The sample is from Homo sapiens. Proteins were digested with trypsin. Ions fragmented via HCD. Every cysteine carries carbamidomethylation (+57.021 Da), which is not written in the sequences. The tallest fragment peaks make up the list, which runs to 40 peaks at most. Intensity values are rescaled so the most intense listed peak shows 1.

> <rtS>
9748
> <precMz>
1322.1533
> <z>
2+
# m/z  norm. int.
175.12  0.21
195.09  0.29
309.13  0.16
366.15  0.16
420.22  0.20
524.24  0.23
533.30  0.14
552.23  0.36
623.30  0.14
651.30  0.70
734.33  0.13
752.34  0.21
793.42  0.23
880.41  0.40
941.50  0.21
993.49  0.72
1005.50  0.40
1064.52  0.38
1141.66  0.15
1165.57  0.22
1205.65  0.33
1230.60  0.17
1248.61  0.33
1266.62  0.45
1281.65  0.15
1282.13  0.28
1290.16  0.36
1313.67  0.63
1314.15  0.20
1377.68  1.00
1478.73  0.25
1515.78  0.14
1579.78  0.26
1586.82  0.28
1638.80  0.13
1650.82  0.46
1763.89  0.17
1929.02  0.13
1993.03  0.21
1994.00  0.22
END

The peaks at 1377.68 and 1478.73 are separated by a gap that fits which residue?
Gap 101.05: threonine (T), residue mass 101.05.

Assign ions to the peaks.
y1+ +R = 175.12 | y4+ +SAS = 420.22 | y5+ +L = 533.30 | y7+ +M(ox)I = 793.42 | y9+ +PD = 1005.50 | y12+ +PQF = 1377.68 | y13+ +T = 1478.73 | y14+ +T = 1579.78 | y15+ +A = 1650.82 | y16+ +I = 1763.89 | b2+ +GH = 195.09 | b3+ +N = 309.13 | b4+ +G = 366.15 | b5+ +W = 552.23 | b6+ +V = 651.30 | b7+ +T = 752.34 | b8+ +Q = 880.41 | b9+ +I = 993.49 | b10+ +A = 1064.52 | b11+ +T = 1165.57 | b12+ +T = 1266.62 | b15+ +PQF = 1638.80 | y9-CH4SO+ = 941.50 | y14-CH4SO+ = 1515.78 | y15-CH4SO+ = 1586.82 | y18-CH4SO+ = 1929.02 | b7-H2O+ = 734.33 | b12-H2O+ = 1248.61 | a5+ = 524.24 | a6+ = 623.30 | prec-CH4SO++ = 1290.16

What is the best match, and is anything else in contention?
GHNGWVTQIATTPQFPDM(ox)ILSASR - very high

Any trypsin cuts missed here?
Missed sites: 0.

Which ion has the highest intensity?
m/z 1377.68 = y12+; the last 12 residues (PQFPDMILSASR), charge 1+.

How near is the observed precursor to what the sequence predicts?
The calculated m/z is 1322.1528, so the error is +0.4 ppm.

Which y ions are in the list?
y1, y4, y5, y7, y9, y12, y13, y14, y15 and y16.